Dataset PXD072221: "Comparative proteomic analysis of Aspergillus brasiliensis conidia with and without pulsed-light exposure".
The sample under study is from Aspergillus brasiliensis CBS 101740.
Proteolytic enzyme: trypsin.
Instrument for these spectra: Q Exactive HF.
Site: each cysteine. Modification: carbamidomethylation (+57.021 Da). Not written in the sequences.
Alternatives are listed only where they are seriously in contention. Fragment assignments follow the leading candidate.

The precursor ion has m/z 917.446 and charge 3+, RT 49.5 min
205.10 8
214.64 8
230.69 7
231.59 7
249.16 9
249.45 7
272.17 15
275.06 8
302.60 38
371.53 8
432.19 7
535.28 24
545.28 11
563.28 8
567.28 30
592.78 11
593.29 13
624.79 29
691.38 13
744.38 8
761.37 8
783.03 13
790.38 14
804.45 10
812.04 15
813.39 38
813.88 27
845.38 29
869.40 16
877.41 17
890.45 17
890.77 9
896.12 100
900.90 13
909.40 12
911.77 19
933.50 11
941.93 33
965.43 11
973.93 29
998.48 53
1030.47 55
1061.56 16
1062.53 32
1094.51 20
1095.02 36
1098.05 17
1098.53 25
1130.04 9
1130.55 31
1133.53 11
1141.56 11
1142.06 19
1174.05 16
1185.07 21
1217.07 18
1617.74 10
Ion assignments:
  272.17 y(2)
  214.64 y(3)++
  567.28 y(9)++
  624.79 y(10)++
  845.38 y(15)++
  909.40 y(16)++
  973.93 y(17)++
  1030.47 y(18)++
  1094.51 y(19)++
  1130.04 y(20)++
  1217.07 y(22)++
  205.10 b(2)
  563.28 b(6)
  691.38 b(7)
  804.45 b(8)
  933.50 b(9)
  1061.56 b(10)
  535.28 y(9)-CH4SO++
  813.39 y(15)-CH4SO++
  900.90 y(16)-NH3++
  941.93 y(17)-CH4SO++
  965.43 y(17)-NH3++
  998.48 y(18)-CH4SO++
  1062.53 y(19)-CH4SO++
  1098.05 y(20)-CH4SO++
  1185.07 y(22)-CH4SO++
  911.77 p-NH3+++
Suggested sequence: FGLSSAKLEQPSAADDSVGM[Oxidation]WERPR 0.99
Share of listed intensity explained: 52%
Cleavages seen: 12 of 24
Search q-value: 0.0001
Protein's organism: Aspergillus brasiliensis